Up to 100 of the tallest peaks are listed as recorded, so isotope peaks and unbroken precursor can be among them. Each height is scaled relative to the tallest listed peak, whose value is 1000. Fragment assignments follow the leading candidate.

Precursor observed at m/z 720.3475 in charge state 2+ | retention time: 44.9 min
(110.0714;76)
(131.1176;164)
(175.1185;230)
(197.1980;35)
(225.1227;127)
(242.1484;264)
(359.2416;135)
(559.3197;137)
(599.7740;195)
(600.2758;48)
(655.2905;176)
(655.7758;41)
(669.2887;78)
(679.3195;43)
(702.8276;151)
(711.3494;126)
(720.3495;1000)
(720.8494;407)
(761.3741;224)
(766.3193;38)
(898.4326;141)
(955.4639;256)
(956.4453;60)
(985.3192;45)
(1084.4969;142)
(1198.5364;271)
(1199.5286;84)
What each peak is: H immonium = 110.0714, y1 = 175.1185, b2-NH3 = 225.1227, b2 = 242.1484, y3 = 359.2416, y5 = 559.3197, y11++ = 599.7740, y11++ iso1 = 600.2758, y12-NH3++ = 655.2905, b6 = 679.3195, parent-H2O++ = 711.3494, parent++ = 720.3495, parent++ iso1 = 720.8494, y7 = 761.3741, y8 = 898.4326, y9 = 955.4639, y10 = 1084.4969, y11 = 1198.5364
First choice: LQNEGHSDAEAIR (almost certain, 99%)
PTMs: none
Monoisotopic mass: 1438.6801 Da
Precursor mass error: +0.3 ppm
Explained intensity: 85%
Cleavages seen: 8 of 12
Protein match: SH3 domain-containing protein (TRIADDRAFT_59818, B3S6I6)
Residues whose order the peaks leave open: L1-Q2, S7-D8, A9-E10, A11-I12

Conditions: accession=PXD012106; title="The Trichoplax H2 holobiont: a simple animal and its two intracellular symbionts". Sample origin: Trichoplax sp. H2. Peptides were produced with trypsin as the protease. Fragmentation by HCD; spectra measured on Q Exactive.